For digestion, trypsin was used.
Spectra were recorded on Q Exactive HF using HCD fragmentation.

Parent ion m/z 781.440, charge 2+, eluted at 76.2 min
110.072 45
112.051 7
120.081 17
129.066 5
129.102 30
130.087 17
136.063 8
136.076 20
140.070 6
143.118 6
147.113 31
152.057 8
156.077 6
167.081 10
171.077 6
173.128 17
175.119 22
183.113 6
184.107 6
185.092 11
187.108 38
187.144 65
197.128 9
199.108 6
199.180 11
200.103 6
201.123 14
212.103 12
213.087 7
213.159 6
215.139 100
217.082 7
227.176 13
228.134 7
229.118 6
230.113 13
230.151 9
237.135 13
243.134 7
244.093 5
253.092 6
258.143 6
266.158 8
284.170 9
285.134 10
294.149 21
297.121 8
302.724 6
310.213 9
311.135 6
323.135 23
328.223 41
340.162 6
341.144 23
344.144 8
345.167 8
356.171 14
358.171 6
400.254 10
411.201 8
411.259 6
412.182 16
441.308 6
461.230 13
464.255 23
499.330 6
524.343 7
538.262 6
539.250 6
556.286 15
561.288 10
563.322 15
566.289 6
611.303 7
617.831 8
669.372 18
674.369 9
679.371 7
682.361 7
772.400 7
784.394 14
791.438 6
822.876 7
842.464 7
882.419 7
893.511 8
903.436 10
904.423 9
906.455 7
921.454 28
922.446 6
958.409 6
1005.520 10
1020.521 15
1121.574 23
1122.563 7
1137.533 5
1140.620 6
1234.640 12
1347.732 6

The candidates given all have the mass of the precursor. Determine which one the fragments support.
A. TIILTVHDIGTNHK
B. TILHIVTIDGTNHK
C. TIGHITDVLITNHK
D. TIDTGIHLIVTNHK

TIILTVHDIGTNHK, option A.

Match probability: 0.99
Fragment ions:
y1: 147.113
y2: 284.170
y5: 556.286
y6: 669.372
y7: 784.394
y8: 921.454
y8²⁺: 461.230
y9: 1020.521
y10: 1121.574
y10²⁺: 561.288
y11: 1234.640
y11²⁺: 617.831
y12: 1347.732
y12²⁺: 674.369
b2: 215.139
b3: 328.223
b4: 441.308
b8: 893.511
y1-H2O: 129.102
y1-NH3: 130.087
y8-H2O: 903.436
y8-NH3: 904.423
b2-H2O: 197.128
b3-H2O: 310.213
b5-H2O: 524.343
a2: 187.144
internal TV-CO: 173.128
internal TV-H2O: 183.113
internal II-CO: 199.180
internal TV: 201.123
internal II: 227.176
internal DI: 229.118
internal VH: 237.135
internal HD: 253.092
immonium H: 110.072